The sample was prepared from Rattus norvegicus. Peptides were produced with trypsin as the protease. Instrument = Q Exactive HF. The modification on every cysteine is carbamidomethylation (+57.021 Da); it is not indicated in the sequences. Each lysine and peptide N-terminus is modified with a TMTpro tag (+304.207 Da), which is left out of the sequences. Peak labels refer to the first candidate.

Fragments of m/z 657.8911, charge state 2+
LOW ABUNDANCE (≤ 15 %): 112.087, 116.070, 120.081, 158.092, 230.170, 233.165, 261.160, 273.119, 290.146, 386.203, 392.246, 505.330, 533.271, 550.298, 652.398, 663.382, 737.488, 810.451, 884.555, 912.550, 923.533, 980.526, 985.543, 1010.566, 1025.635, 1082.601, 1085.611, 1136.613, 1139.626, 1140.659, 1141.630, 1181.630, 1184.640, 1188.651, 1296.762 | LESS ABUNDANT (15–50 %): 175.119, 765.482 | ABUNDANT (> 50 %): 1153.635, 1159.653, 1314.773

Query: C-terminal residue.
Arginine, written R.

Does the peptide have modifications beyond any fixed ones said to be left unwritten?
No, none to report.

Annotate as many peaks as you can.
imm(R-NH3)	112.087
imm(F)	120.081
y1-NH3	158.092
y1	175.119
y2-NH3	273.119
y2	290.146
y3-NH3	386.203
b1	392.246
b2	505.330
y4-NH3	533.271
y4	550.298
b3	652.398
y5	663.382
a4	737.488
b4	765.482
y6	810.451
a5	884.555
b5	912.550
y7	923.533
b6	1025.635
b7	1140.659
prec	1314.773

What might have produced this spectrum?
SIFLFLDR
Conf.: confident

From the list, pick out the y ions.
y1, y2, y4, y5, y6 and y7.

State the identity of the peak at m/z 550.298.
The peak at m/z 550.298 belongs to y4, i.e. the last 4 residues (FLDR), charge 1+.

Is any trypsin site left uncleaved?
Zero.